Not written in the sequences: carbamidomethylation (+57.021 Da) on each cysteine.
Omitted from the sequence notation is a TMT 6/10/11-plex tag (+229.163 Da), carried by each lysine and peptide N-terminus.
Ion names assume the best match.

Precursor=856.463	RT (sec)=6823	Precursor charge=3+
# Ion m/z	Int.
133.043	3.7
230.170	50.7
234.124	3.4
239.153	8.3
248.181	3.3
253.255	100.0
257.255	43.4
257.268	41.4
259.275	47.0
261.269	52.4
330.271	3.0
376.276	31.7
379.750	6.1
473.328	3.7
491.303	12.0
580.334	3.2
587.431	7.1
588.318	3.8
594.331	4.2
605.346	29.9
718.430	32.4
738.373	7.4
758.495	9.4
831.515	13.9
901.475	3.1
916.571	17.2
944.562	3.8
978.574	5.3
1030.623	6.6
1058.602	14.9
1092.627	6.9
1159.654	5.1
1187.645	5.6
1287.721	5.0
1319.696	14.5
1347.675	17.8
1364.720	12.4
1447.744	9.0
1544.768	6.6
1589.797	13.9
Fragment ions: 376.276: y1, 491.303: y2, 605.346: y3, 718.430: y4, 831.515: y5, 978.574: y6, 1092.627: y7, 587.431: b1, 758.495: b3, 379.750: b3++, 944.562: b4, 1058.602: b5, 1187.645: b6, 594.331: b6++, 1347.675: b7, 738.373: b8++, 1589.797: b9, 588.318: y3-NH3, 916.571: a4, 1030.623: a5, 1319.696: a7, 133.043: C(cam) immonium, 230.170: tag ion
Peptide matches:
1) KGNWNECQNFIINDK, probability 99%
Mods: only the fixed ones
Elemental formula: C105[13C]12H182N27[15N]3O32S
Source protein: Eukaryotic translation initiation factor 3 subunit C (MGAL_10B020145, A0A8B6D4L3)
Protein's organism: Mytilus galloprovincialis
Measured neutral mass: 2566.367 Da
Order taken from the database: G2-N3

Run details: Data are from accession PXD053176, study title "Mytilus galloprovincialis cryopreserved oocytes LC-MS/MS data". Sample species: Mytilus galloprovincialis. Proteolytic enzyme: trypsin. The instrument in this experiment was LTQ Orbitrap Elite.